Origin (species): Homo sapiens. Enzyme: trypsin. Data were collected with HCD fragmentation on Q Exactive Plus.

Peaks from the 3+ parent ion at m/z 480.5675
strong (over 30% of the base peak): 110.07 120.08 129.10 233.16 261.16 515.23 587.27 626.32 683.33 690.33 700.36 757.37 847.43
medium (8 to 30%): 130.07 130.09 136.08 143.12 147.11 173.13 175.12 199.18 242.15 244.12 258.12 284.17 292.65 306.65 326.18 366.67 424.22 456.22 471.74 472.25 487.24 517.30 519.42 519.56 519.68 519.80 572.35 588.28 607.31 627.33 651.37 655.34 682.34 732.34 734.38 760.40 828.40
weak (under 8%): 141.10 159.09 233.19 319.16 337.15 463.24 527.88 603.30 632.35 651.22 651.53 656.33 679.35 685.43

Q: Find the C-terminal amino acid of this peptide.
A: That is lysine (K).

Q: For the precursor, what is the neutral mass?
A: 1438.681 Da, where the mass equals 3 times (m/z − 1.00728).

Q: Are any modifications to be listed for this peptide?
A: The answer is no.

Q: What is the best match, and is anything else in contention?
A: RDGWPAMGIHGDK
Match confidence: 99%
Lower-ranked matches: nothing close

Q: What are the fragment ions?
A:
110.07 imm H
129.10 y(1)-H2O+
130.09 y(1)-NH3+
147.11 y(1)+
159.09 imm W
258.12 b(4)++
306.65 b(5)++
319.16 y(3)+
456.22 y(4)+
463.24 y(9)++
487.24 a(4)+
515.23 b(4)+
607.31 internal PAMGIH
626.32 y(6)+
683.33 b(6)+
757.37 y(7)+
828.40 y(8)+

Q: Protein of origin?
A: Probable ATP-dependent RNA helicase DDX5 (DDX5, P17844), residues 363 to 375.

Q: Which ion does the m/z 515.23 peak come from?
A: The ion b(4)+ gives the peak at m/z 515.23; it corresponds to the first 4 residues (RDGW), charge 1+.

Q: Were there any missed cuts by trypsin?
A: 1 missed: after R1.